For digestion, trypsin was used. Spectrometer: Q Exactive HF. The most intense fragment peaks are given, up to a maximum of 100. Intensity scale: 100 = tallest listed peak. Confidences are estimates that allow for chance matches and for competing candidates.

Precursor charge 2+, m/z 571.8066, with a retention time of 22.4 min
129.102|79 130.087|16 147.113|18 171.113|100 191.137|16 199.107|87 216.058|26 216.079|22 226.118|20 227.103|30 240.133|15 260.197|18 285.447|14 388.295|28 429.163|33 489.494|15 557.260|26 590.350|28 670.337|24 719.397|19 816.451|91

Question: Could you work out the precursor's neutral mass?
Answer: Neutral mass: 1141.599 Da; formula: (m/z − 1.00728) × 2.

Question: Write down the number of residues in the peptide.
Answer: 11 amino acid residues.

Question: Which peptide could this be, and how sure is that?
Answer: GAPTPESDKLK (confident)

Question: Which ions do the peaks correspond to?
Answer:
* 129.102 = y1-H2O
* 130.087 = y1-NH3
* 147.113 = y1
* 226.118 = b3
* 260.197 = y2
* 388.295 = y3
* 429.163 = int PESD
* 557.260 = int PESDK
* 590.350 = y5
* 719.397 = y6
* 816.451 = y7

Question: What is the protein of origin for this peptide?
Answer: Heat-shock protein cognate (HSC) co-chaperone sgt12 (sgt12, Q4WTC0, Aspergillus fumigatus), residues 108 to 118 (other genes whose proteins hold it: 8).